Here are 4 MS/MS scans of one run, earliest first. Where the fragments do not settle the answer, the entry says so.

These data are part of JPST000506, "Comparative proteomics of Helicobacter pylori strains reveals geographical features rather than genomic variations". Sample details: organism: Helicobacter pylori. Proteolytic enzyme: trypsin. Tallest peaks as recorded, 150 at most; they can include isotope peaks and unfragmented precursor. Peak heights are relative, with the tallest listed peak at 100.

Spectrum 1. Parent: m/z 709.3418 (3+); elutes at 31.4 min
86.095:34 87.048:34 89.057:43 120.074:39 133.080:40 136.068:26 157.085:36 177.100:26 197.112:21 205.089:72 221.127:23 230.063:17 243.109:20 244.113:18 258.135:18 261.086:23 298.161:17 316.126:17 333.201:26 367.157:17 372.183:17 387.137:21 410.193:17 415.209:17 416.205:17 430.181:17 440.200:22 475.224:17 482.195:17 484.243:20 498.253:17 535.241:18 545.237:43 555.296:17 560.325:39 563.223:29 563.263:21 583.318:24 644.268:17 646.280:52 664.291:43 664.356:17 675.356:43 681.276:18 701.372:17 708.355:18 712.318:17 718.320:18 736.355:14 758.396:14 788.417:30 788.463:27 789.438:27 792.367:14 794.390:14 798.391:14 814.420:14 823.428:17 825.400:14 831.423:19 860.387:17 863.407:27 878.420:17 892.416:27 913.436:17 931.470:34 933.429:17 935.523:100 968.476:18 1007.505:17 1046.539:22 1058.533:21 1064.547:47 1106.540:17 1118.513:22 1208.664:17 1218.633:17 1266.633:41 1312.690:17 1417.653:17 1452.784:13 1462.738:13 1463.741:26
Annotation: 560.33 y5, 675.36 y6 +D, 788.46 y7 +L, 935.52 y8 +F, 1064.55 y9 +E, 1266.63 y11 +AM, 1462.74 y13 +PV, 664.29 b7, 931.47 b10 +PVA, 1046.54 y9-H2O, 823.43 y15-NH3 2+, 545.24 b6-H2O, 646.28 b7-H2O, 913.44 b10-H2O, 86.10 imm. L/I
Candidate: TMSSGVTPVAMEFLDNLSVK
Match confidence: probable
Theoretical neutral mass: 2125.0435 Da; Mass error: -18.8 ppm; Neutral mass: 2125.004 Da; Residues whose order the peaks leave open: T1-T7, P8-V9, N16-K20

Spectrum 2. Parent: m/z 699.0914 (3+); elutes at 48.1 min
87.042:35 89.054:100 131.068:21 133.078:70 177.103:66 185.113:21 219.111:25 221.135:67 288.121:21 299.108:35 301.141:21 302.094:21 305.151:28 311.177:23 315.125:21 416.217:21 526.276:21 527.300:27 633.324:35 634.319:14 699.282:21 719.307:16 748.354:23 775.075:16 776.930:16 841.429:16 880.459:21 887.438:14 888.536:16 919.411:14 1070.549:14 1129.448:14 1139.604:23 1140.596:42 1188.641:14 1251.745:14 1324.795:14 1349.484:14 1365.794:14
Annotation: no ion series assigned
Candidate: unknown
Neutral mass: 2094.252 Da

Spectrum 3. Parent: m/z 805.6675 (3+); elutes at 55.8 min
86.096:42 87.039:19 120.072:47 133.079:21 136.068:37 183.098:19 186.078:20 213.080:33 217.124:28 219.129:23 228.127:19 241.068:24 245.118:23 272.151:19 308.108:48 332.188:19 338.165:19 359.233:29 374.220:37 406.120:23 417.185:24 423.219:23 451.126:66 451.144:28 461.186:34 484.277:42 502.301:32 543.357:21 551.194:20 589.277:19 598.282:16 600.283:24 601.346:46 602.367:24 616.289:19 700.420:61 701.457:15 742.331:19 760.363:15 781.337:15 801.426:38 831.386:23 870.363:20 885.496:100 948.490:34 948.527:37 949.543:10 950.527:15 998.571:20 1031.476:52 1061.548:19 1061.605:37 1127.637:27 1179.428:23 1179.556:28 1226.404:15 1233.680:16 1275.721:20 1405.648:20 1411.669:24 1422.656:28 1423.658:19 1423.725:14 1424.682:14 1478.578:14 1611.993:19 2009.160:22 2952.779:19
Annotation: no ion series assigned
Candidate: unidentified
Neutral mass: 2413.981 Da

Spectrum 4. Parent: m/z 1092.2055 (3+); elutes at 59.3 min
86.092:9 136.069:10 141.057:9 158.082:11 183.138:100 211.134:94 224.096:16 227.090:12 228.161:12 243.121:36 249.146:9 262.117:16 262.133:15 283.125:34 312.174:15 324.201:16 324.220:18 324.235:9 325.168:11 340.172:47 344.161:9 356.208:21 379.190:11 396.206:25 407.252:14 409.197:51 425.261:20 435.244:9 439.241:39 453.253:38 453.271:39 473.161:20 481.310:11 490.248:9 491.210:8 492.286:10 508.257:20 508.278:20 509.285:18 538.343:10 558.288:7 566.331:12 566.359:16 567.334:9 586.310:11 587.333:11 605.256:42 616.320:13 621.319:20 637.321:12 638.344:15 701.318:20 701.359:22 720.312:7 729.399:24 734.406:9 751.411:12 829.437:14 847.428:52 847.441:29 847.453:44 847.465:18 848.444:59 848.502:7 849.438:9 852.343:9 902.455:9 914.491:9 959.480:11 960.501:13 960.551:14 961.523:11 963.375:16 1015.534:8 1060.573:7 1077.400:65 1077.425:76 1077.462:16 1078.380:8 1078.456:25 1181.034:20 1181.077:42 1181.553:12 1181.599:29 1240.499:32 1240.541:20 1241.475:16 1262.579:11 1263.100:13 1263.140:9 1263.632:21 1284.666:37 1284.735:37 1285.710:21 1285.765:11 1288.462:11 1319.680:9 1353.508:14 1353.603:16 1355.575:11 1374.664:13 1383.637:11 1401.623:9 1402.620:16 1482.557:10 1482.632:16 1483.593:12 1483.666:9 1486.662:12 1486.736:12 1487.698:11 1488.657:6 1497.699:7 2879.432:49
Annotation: 211.13 y3 2+ +VFR, 492.29 y4 +A, 453.25 y7 2+ +RQE, 586.31 b6, 1284.67 b13, 1263.63 b24 2+, 847.43 b17-NH3 2+, 1383.64 b26-NH3 2+
Candidate: ANLISSNIANANTTHTSEGGPYRRQEAVFR
Match confidence: uncertain
Neutral mass: 3273.595 Da